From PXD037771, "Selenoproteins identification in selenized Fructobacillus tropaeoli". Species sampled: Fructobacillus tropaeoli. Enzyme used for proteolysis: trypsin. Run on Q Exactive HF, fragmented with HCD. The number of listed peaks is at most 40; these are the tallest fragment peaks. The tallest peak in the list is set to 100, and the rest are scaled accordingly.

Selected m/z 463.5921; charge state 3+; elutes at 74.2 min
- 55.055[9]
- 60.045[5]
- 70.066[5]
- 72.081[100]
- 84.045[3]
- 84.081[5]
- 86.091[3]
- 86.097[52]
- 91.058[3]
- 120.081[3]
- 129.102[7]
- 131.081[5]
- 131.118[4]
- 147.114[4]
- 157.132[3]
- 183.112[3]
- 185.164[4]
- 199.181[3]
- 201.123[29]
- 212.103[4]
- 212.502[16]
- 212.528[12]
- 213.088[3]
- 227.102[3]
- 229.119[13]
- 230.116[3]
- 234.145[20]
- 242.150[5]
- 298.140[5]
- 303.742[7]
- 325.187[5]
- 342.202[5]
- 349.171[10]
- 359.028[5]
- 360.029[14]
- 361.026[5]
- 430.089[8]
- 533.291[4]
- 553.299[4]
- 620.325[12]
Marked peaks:
m/z 147.114: y1 +K
m/z 234.145: y2 +S
m/z 349.171: y3 +D
m/z 533.291: y5 +AI
m/z 620.325: y6 +S
m/z 229.119: b2 +DL
m/z 342.202: b3 +L
m/z 129.102: y1-H2O
m/z 553.299: b5-H2O
m/z 201.123: a2
m/z 242.150: internal-LQ
m/z 60.045: immonium S
m/z 72.081: immonium V
m/z 84.045: immonium Q-NH3
m/z 84.081: immonium K-NH3
m/z 86.097: immonium L/I
Top candidate: DLLQTVVSAIDSK - 99%
Chemical formula: C60H105N15O22
Precursor error: -1.0 ppm
Explained intensity: 67%
Bonds covered: 7 of 12
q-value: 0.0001
From protein: Ribosomal silencing factor RsfS (rsfS, A0A3F3HBU2)
Neutral mass: 1387.754 Da